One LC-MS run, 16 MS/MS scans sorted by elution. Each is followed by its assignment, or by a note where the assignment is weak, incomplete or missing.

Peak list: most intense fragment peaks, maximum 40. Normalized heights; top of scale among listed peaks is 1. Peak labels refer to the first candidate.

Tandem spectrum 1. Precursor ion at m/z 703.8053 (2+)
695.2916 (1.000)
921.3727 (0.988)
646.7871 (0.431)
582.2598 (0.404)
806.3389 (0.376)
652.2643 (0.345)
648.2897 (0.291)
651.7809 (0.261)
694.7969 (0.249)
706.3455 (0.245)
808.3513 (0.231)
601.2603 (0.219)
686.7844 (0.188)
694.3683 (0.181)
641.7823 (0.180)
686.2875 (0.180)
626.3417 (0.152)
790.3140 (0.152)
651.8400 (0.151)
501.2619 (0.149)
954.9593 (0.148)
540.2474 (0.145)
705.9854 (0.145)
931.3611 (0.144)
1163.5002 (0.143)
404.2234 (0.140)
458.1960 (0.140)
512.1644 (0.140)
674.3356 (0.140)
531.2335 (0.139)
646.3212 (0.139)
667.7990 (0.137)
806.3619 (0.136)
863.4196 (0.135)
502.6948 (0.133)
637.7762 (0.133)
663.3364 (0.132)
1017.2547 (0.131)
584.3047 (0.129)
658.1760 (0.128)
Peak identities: 646.3212 -> y5, 806.3389 -> y6 +C(+57.02), 921.3727 -> y7 +D, 1163.5002 -> y9 +NK, 582.2598 -> y9(2+), 646.7871 -> y10(2+) +E, 601.2603 -> b5, 502.6948 -> b8(2+) +C(+57.02)QD, 637.7762 -> y10-H2O(2+), 694.7969 -> prec-H2O(2+), 695.2916 -> prec-NH3(2+)
Assignment: NENKDC(+57.02)QDVER
Probability correct: 0.80
Alternative assignments: anything else (0.20)

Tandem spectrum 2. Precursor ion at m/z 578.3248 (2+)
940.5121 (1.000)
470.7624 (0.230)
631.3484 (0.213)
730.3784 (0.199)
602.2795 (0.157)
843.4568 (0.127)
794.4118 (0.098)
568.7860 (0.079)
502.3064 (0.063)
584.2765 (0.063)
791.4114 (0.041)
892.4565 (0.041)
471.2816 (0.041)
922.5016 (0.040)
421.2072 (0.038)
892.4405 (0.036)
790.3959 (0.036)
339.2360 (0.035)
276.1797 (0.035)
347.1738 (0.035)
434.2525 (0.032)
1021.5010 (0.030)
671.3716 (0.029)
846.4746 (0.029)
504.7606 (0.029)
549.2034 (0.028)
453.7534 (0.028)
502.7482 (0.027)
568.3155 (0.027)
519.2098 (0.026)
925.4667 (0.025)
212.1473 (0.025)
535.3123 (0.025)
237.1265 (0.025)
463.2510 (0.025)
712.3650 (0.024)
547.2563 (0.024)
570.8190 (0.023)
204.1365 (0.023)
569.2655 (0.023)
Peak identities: 602.2795 -> y4, 730.3784 -> y5 +K, 843.4568 -> y6 +I, 940.5121 -> y7 +P, 470.7624 -> y7(2+), 846.4746 -> b7, 421.2072 -> y3-H2O, 584.2765 -> y4-H2O, 712.3650 -> y5-H2O, 922.5016 -> y7-H2O, 502.3064 -> int(PIKY), 631.3484 -> int(PIKYE), 794.4118 -> int(PIKYEY)
Assignment: SKPIKYEYK
Probability correct: 0.95
Elemental formula: C55H86N12O15; Bond coverage: 5 of 8; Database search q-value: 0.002

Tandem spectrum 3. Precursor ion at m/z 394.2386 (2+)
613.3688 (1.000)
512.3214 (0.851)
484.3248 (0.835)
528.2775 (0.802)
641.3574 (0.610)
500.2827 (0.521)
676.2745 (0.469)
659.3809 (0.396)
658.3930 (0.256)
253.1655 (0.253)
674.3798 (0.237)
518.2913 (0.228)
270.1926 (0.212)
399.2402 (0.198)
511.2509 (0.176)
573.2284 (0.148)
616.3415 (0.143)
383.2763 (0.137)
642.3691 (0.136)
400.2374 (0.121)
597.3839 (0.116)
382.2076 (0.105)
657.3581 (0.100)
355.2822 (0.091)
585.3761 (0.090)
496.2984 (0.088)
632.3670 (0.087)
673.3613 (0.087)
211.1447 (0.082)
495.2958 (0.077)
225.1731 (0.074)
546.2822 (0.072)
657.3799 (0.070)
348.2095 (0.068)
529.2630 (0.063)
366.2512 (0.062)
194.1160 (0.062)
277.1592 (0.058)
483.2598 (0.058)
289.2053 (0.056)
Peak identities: none
Assignment: unassigned

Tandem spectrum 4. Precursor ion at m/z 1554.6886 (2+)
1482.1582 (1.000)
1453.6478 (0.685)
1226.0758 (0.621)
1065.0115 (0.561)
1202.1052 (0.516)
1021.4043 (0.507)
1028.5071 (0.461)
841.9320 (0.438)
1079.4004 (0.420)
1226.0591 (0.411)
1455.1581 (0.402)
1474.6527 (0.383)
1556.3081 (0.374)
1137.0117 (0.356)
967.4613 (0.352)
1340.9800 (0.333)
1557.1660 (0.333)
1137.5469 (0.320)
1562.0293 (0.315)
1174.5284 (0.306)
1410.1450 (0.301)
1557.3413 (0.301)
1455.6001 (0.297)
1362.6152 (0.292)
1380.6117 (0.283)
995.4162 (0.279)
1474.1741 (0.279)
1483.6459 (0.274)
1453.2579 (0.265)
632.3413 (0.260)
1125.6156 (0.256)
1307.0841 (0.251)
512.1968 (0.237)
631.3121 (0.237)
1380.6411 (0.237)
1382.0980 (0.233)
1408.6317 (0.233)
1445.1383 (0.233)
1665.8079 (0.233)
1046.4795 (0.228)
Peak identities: none
Assignment: not identified

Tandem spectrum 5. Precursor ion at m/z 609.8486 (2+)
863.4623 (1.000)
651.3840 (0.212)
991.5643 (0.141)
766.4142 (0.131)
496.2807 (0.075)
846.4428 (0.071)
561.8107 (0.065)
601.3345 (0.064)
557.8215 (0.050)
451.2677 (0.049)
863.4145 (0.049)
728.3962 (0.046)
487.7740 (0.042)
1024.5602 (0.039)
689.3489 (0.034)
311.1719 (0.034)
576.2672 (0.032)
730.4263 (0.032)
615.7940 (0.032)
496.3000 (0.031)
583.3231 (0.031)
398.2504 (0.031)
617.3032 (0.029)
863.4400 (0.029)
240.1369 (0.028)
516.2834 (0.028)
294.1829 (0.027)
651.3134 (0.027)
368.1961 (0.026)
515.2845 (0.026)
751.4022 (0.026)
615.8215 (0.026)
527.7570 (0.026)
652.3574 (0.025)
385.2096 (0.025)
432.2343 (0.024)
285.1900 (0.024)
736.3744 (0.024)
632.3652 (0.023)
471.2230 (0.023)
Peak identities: 451.2677 -> y3 +YLR, 651.3840 -> y5 +SI, 766.4142 -> y6 +D, 863.4623 -> y7 +P, 432.2343 -> y7(2+), 991.5643 -> y8 +K, 496.2807 -> y8(2+), 846.4428 -> y7-NH3, 487.7740 -> y8-NH3(2+), 751.4022 -> b7-NH3, 601.3345 -> prec-NH3(2+), 576.2672 -> int(PDSIY), 689.3489 -> int(PDSIYL)
Assignment: NLKPDSIYLR
Probability correct: 0.90
Elemental formula: C55H91N15O16; Bond coverage: 5 of 9; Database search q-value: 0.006

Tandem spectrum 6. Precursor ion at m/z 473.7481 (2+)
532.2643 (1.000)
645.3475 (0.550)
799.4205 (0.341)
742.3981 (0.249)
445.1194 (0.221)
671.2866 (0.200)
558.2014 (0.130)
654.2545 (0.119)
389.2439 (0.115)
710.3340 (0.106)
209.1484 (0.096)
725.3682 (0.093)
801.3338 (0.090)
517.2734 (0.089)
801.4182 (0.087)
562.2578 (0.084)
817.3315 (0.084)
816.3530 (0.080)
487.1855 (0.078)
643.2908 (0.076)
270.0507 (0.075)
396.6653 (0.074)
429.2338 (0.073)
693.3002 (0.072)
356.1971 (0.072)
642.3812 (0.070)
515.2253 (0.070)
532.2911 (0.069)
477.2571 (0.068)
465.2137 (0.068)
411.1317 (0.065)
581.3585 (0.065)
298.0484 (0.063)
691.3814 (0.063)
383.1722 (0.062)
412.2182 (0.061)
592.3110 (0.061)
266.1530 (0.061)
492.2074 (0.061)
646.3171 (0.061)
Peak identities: 532.2643 -> y4, 645.3475 -> y5 +I, 742.3981 -> y6 +P, 799.4205 -> y7 +G, 725.3682 -> y6-NH3
Assignment: FGPIGWNR
Probability correct: 0.85
Alternative assignments: anything else (0.15)
Elemental formula: C45H63N13O10; Bond coverage: 4 of 7; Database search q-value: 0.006

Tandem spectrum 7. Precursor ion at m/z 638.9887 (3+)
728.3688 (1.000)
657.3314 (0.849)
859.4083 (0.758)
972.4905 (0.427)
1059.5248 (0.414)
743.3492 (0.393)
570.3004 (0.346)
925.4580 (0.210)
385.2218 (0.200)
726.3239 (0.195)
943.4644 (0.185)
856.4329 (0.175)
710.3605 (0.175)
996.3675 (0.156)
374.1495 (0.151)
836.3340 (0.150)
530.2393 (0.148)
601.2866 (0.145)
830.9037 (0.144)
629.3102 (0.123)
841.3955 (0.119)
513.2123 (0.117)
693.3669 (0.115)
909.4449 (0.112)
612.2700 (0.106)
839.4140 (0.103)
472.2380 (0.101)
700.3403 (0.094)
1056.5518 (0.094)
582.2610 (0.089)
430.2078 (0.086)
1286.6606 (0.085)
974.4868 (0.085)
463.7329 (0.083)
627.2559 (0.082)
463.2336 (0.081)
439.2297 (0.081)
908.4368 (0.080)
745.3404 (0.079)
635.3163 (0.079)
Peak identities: 856.4329 -> y7, 943.4644 -> y8 +S, 472.2380 -> y8(2+), 1056.5518 -> y9 +I, 629.3102 -> y11(2+) +SN, 745.3404 -> b7, 859.4083 -> b8 +N, 972.4905 -> b9 +I, 1059.5248 -> b10 +S, 710.3605 -> y6-NH3, 839.4140 -> y7-NH3, 925.4580 -> y8-H2O, 463.2336 -> y8-H2O(2+), 841.3955 -> b8-H2O, 463.7329 -> y8-H2O(2+) M+1
Assignment: MIADNLSNISEALMHQK
Probability correct: 0.55
Alternative assignments: anything else (0.45)

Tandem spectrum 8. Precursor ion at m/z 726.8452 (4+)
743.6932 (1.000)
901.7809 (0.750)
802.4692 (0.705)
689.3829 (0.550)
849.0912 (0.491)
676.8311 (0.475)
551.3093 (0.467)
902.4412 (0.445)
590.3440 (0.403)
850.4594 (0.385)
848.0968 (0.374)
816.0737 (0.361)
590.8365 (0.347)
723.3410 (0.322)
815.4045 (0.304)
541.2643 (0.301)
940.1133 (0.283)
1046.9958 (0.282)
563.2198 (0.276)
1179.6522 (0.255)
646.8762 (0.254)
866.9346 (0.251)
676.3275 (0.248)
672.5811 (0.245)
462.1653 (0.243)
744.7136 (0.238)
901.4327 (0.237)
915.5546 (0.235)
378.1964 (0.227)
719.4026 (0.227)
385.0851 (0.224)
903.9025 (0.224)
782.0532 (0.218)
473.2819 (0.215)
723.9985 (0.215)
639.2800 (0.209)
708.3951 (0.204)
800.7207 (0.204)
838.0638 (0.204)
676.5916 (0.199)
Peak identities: 850.4594 -> y7, 743.6932 -> y18(3+), 848.0968 -> y21(3+) +VTL, 901.4327 -> y22(3+) +C(+57.02), 676.3275 -> y22(4+), 462.1653 -> b4, 563.2198 -> b5 +T, 723.3410 -> b18(3+), 473.2819 -> y8-H2O(2+)
Assignment: SDC(+57.02)VTLHC(+57.02)SLNEHNHHLINDFTIK
Probability correct: 0.50
Alternative assignments: anything else (0.50)

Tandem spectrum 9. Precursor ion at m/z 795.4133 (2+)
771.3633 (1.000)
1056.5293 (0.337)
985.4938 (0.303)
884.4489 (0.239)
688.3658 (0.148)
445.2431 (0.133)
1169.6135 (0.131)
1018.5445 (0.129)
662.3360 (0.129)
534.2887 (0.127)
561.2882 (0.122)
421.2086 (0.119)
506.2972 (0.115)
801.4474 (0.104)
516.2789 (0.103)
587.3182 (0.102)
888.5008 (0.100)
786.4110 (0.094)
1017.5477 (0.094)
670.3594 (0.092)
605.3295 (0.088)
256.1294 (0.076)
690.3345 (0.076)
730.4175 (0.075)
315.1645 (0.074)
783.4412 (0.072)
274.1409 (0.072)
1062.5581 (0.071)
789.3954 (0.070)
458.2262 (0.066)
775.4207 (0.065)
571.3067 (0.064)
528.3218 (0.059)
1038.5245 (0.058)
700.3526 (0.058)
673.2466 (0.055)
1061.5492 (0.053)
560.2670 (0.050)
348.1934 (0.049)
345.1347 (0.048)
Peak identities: none
Assignment: not identified

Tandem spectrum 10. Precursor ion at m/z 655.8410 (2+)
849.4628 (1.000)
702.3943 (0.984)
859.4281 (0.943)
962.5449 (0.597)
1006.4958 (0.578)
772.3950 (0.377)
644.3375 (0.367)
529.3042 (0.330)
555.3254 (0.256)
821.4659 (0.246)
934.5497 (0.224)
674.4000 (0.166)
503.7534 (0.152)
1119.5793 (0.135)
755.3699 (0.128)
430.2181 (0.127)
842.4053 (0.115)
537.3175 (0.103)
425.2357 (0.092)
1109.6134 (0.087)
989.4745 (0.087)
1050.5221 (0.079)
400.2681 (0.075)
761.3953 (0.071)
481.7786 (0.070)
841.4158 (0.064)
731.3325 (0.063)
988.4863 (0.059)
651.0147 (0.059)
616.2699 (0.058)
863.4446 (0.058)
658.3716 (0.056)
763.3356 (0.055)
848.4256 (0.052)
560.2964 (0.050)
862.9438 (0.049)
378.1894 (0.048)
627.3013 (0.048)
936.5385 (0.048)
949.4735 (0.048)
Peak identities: 848.4256 -> y7, 949.4735 -> y8 +T, 1050.5221 -> y9 +T, 761.3953 -> b7
Assignment: FLTTSPNFDIR
Probability correct: 0.85
Alternative assignments: anything else (0.15)
Elemental formula: C60H91N15O18; Bond coverage: 4 of 10; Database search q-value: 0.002
Looks chimeric with: RPLSTFFLFSQDERPK [z=3] - 400.2681 -> y3, 555.3254 -> b5, 644.3375 -> y5, 702.3943 -> b6, 772.3950 -> y6, 849.4628 -> b7, 859.4281 -> y7, 962.5449 -> b8, 1006.4958 -> y8, 1109.6134 -> b9, 1119.5793 -> y9

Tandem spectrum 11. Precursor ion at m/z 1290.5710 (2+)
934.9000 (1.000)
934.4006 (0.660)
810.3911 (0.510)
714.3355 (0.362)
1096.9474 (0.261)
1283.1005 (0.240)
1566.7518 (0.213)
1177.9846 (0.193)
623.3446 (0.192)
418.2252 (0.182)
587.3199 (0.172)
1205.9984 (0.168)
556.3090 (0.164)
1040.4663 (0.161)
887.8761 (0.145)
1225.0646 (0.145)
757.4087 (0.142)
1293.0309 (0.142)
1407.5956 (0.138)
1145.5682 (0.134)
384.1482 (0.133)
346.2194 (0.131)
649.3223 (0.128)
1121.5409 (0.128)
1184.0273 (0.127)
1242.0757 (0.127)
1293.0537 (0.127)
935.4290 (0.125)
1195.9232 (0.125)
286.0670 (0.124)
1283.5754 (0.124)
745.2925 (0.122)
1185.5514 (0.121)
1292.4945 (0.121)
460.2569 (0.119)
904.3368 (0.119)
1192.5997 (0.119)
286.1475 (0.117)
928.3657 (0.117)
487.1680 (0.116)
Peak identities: none
Assignment: no confident match

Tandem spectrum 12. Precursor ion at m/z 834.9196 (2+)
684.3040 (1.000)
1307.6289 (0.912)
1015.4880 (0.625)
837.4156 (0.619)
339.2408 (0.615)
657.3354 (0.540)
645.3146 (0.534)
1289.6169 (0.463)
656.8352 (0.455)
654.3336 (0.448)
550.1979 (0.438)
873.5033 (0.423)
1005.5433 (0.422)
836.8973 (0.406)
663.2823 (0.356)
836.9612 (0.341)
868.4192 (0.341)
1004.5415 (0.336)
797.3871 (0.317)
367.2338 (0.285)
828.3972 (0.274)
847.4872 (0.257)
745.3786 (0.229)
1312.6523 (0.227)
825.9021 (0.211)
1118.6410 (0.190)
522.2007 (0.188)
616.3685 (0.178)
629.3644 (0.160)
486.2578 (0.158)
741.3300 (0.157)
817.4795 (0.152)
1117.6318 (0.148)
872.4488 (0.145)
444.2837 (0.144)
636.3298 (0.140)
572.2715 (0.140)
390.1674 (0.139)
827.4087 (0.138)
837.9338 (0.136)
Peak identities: none
Assignment: unassigned

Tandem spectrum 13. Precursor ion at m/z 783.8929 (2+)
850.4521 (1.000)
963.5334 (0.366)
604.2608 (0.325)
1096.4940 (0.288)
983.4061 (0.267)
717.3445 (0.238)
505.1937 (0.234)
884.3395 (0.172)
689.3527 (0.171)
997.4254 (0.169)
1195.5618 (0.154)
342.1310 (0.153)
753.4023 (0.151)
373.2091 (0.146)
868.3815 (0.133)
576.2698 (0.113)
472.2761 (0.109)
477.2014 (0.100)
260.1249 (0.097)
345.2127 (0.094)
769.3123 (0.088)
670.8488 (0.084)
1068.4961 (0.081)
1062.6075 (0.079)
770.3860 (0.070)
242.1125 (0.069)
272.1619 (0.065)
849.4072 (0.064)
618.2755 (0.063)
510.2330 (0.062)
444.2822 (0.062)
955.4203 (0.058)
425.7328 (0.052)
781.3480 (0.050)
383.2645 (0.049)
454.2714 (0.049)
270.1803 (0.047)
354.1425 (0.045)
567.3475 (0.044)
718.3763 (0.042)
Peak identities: none
Assignment: unknown

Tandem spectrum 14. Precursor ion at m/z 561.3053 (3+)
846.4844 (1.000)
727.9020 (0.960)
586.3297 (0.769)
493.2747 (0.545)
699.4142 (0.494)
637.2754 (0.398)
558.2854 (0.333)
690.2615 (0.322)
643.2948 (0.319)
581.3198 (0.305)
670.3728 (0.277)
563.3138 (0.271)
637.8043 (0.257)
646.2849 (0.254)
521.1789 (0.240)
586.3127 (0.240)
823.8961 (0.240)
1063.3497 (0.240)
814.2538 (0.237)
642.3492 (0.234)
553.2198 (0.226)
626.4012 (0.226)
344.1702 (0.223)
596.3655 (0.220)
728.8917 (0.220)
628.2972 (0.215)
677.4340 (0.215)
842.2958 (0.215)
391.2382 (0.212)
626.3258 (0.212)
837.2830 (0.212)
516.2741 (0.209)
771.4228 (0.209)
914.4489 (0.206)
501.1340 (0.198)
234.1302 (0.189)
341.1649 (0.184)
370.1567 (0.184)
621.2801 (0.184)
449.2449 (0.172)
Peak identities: none
Assignment: unknown

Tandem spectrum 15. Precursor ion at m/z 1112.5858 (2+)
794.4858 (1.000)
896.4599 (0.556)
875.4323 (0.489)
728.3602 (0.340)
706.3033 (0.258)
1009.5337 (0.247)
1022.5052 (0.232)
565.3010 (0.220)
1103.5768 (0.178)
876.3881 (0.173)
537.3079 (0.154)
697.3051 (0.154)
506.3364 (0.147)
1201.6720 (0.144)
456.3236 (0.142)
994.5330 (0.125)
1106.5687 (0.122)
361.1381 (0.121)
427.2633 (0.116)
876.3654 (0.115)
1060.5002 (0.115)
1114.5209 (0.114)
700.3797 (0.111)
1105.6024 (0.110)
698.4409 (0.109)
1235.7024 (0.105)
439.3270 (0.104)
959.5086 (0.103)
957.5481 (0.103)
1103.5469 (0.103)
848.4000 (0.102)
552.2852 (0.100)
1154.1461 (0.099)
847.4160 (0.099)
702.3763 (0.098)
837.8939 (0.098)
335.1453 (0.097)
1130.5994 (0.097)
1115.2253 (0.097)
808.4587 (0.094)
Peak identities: none
Assignment: unidentified

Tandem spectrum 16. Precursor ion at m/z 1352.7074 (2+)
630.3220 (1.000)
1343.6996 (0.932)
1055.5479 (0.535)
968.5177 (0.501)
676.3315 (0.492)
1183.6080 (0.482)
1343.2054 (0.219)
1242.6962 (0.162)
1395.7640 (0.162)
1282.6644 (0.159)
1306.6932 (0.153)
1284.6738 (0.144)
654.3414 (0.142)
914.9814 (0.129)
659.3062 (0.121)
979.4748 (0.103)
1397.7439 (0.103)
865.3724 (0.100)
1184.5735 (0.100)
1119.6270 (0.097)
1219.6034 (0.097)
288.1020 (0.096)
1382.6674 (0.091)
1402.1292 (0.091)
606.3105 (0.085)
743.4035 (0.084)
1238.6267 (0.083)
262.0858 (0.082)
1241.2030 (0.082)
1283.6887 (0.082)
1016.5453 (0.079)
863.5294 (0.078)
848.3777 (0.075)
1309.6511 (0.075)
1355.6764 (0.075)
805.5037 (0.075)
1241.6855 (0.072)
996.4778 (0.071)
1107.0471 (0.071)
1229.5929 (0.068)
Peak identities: none
Assignment: no reliable match

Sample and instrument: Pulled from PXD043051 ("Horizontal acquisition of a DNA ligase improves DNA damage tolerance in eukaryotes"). This sample is of Adineta vaga origin. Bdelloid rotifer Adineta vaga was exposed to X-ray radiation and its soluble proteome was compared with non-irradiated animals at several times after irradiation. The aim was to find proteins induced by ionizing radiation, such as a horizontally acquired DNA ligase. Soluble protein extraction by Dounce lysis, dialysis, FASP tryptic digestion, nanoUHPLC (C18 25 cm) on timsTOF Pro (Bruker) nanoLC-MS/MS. The sample: material: whole animal soluble protein extract. The proteins had been digested by trypsin. The mass spectrometer used for acquisition was timsTOF Pro.